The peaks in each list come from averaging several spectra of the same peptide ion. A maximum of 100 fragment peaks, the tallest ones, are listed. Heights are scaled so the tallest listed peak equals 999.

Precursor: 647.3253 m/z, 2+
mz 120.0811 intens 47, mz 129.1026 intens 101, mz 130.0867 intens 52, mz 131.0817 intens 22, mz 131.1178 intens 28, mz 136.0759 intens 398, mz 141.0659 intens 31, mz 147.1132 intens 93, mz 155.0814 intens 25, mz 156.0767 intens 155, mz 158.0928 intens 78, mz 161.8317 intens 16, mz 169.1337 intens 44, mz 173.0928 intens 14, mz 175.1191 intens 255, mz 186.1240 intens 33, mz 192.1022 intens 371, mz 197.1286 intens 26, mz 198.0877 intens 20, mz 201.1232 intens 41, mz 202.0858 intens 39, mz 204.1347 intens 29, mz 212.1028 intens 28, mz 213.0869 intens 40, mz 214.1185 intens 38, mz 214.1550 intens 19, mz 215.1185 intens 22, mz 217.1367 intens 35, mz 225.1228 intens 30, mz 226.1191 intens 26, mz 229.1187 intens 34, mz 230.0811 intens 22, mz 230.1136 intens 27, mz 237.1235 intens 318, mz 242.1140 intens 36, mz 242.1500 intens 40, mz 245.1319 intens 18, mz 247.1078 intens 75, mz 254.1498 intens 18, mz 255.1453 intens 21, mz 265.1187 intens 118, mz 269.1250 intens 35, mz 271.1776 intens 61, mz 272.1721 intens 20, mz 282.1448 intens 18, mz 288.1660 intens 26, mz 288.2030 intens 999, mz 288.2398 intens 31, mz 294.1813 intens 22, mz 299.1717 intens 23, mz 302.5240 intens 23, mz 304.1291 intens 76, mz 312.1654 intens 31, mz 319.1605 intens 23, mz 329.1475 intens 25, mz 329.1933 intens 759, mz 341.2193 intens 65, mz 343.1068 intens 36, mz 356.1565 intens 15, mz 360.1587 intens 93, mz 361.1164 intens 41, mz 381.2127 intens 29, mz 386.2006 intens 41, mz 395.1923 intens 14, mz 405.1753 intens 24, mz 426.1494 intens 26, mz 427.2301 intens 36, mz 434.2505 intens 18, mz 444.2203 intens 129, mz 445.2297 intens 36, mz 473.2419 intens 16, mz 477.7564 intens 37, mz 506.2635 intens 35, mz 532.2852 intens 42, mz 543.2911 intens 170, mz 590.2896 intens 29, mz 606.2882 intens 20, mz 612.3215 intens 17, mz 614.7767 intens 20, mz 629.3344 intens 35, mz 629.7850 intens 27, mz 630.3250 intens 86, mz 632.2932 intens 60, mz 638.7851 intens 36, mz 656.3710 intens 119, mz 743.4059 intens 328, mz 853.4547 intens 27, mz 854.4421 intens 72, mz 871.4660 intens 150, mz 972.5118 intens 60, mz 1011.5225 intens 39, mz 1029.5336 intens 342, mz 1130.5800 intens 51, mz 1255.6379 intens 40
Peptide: YTGTQSLVDGPR (firm)
Mods: none; Calculated mass: 1292.6361 Da; Share of listed intensity explained: 52%; Bond coverage: 11 of 11
Fragment ions:
imm. Y: 136.0759
internal-GP: 155.0814
y1-NH3: 158.0928
y1: 175.1191
internal-SL: 201.1232
internal-TQ-H2O: 212.1028
internal-TQ: 230.1136
a2: 237.1235
b2-H2O: 247.1078
y2-NH3: 255.1453
b2: 265.1187
y2: 272.1721
b3-H2O: 304.1291
y3-NH3: 312.1654
y3: 329.1933
b4-H2O: 405.1753
y8-H2O++: 427.2301
y4: 444.2203
y4 iso1: 445.2297
y9-H2O++: 477.7564
y10-H2O++: 506.2635
y5: 543.2911
y6: 656.3710
y7: 743.4059
y8-H2O: 853.4547
y8-NH3: 854.4421
y8: 871.4660
y9: 972.5118
y10-H2O: 1011.5225
y10: 1029.5336
y11: 1130.5800

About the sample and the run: Sampled organism(s): Escherichia coli. Ions fragmented via HCD.